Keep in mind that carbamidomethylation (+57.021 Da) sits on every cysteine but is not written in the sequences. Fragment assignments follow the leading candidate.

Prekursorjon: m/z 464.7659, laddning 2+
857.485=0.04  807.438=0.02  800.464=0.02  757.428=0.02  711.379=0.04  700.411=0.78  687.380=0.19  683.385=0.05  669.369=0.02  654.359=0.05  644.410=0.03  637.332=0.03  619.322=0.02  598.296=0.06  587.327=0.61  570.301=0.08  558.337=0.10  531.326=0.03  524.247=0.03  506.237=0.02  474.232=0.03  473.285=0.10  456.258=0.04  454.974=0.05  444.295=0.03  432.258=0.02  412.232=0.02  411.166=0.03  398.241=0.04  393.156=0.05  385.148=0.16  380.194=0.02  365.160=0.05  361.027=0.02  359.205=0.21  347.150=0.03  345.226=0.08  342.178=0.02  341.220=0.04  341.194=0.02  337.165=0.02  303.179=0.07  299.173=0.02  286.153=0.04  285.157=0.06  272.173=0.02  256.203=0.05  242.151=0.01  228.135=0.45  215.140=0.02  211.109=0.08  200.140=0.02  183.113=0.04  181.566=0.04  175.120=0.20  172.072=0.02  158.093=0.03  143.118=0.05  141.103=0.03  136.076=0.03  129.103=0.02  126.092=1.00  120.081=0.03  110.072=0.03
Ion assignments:
y1 +R	175.120
y3 +GI	345.226
y4 +V	444.295
y5 +N	558.337
y6 +E	687.380
y7 +I	800.464
y8 +G	857.485
b3 +AGI	242.151
y1-NH3	158.093
y6-H2O	669.369
Peptide call: AGIENVGIR
How sure: 90%
Modifications: none | Elemental formula: C39H69N13O13 | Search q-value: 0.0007 | Species: Saccharomyces cerevisiae | Observed mass: 927.517 Da | Stretches of unproven order: G7-I8

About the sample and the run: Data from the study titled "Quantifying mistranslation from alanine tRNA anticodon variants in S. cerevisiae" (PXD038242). The sample was sourced from Saccharomyces cerevisiae. Sample details: material: cells; medium: medium lacking leucine and uracil. Digestion was done with trypsin. The fragmentation method was HCD, and the measurements were made on Orbitrap Eclipse.